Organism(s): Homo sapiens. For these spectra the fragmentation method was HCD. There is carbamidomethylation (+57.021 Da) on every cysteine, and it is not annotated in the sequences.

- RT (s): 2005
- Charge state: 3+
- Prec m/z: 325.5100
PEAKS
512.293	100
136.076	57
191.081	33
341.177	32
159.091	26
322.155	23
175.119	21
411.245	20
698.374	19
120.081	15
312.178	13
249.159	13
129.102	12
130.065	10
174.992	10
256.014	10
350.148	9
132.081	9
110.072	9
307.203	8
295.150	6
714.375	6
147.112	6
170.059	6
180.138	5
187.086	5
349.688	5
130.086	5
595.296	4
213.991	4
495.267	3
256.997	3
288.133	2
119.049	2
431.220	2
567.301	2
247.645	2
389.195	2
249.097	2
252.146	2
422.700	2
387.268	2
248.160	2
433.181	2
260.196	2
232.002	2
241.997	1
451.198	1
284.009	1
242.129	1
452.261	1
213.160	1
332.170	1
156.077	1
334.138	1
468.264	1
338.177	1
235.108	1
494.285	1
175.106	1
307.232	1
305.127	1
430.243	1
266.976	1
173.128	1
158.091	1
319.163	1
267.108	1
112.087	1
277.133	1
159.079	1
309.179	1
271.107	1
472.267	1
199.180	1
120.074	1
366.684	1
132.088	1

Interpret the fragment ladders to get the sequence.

The 3+ precursor at m/z 325.5100 corresponds to a neutral mass of 973.508 Da.

y ladder as read from the C-terminus, with water plus a proton (19.018) as the base:
y1 175.119: +156.101 = R
y2 312.178: +137.059 = H
y3 411.245: +99.067 = V
y4 512.293: +101.048 = T
y5 698.374: +186.081 = W
From: last y ion; to: whole peptide (MH+); difference: 276.14 = possibly L/I + Y (order not shown)

The steps fix (276.14 Da)WTVHR, where a mass stands for residues that they leave open.

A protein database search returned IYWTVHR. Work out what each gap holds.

IY weighs 276.147, for the gap of 276.14.
Calculated mass 973.513 Da; observed 973.508 Da.

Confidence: very strong
Peak assignments:
512.293  y4
136.076  imm Y
341.177  y5-NH3^2+
159.091  imm W
322.155  int. YW-CO
175.119  y1
411.245  y3
698.374  y5
312.178  y2
249.159  a2
350.148  int. YW
110.072  imm H
295.150  y2-NH3
349.688  y5^2+
495.267  y4-NH3
288.133  int. WT
431.220  y6^2+
247.645  y4-H2O^2+
451.198  int. YWT
494.285  y4-H2O
158.091  y1-NH3
112.087  imm R-NH3